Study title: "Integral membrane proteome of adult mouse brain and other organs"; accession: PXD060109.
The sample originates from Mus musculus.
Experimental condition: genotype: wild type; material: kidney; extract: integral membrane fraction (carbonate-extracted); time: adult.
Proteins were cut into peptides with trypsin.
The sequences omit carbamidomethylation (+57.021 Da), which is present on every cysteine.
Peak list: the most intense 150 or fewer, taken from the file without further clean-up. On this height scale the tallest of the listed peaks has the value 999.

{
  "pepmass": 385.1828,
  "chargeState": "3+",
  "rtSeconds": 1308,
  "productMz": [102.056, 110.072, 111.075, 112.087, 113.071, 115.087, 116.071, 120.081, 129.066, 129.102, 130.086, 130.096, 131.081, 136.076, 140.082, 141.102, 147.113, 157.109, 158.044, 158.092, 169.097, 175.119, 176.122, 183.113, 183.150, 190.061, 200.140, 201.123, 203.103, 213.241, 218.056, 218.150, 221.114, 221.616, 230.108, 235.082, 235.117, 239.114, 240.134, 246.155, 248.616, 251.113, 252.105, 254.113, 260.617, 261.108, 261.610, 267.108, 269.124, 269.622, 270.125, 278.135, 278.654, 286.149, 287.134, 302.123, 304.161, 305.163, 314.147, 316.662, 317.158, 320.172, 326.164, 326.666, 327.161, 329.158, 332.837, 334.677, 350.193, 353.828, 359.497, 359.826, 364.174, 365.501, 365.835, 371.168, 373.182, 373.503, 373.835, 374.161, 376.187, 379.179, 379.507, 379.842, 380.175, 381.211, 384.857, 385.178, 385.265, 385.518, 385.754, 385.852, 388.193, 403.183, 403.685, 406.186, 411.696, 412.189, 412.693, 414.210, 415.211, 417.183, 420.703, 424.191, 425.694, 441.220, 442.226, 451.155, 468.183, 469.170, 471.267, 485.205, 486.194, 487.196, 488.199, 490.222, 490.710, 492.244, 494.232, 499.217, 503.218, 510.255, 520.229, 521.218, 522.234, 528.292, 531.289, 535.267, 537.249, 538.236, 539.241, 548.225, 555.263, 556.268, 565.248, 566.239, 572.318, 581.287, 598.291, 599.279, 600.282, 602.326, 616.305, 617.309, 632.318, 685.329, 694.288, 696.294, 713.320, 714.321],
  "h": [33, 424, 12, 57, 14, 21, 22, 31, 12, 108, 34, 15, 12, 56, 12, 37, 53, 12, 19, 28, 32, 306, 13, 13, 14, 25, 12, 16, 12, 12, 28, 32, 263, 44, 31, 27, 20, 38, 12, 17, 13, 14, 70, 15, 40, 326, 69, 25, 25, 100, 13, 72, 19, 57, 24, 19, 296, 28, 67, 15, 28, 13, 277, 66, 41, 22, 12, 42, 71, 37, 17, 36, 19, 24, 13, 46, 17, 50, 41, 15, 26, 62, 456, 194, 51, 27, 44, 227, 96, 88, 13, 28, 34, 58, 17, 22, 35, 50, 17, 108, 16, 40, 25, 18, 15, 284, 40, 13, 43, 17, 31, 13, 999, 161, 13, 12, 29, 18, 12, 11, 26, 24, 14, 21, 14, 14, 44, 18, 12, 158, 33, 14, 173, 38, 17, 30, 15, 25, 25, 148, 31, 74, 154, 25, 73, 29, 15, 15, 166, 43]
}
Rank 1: (+27.99)-ERGDINHER
Conf.: probable, 90%
PTMs: formylation on the N-terminus; Intensity explained: 63%; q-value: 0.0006; Protein match: Sodium/potassium-transporting ATPase subunit beta-1 (Atp1b1, P14094); Location: 135-143; Species: Mus musculus; Neutral mass: 1152.527 Da
Peak assignments: 175.119 -> y1, 304.161 -> y2, 441.220 -> y3, 221.114 -> y3 2+, 555.263 -> y4, 278.135 -> y4 2+, 334.677 -> y5 2+, 420.703 -> y7 2+, 332.837 -> y8 3+, 158.044 -> b1, 314.147 -> b2, 371.168 -> b3, 486.194 -> b4, 599.279 -> b5, 713.320 -> b6, 425.694 -> b7 2+, 157.109 -> y1-H2O, 158.092 -> y1-NH3, 287.134 -> y2-NH3, 424.191 -> y3-NH3, 537.249 -> y4-H2O, 538.236 -> y4-NH3, 269.622 -> y4-NH3 2+, 326.164 -> y5-NH3 2+, 411.696 -> y7-H2O 2+, 412.189 -> y7-NH3 2+, 468.183 -> b4-H2O, 469.170 -> b4-NH3, 696.294 -> b6-NH3, 417.183 -> b7-NH3 2+, 286.149 -> a2, 685.329 -> a6, 379.179 -> precursor-H2O 3+, 379.507 -> precursor-NH3 3+, 239.114 -> int(HE-CO), 267.108 -> int(HE), 329.158 -> int(RGD), 494.232 -> int(INHE), 102.056 -> Imm-E, 110.072 -> Imm-H, 112.087 -> Imm-R-NH3, 111.075 -> Imm-H 13C, 176.122 -> y1 13C, 221.616 -> y3 2+ 13C, 270.125 -> y4-NH3 2+ 13C, 305.163 -> y2 13C, 326.666 -> y5-NH3 2+ 13C, 379.842 -> precursor-NH3 3+ 13C, 380.175 -> precursor-NH3 3+ 13C2, 412.693 -> y7-NH3 2+ 13C, 442.226 -> y3 13C, 487.196 -> b4 13C, 488.199 -> b4 13C2, 539.241 -> y4-NH3 13C, 556.268 -> y4 13C, 600.282 -> b5 13C, 714.321 -> b6 13C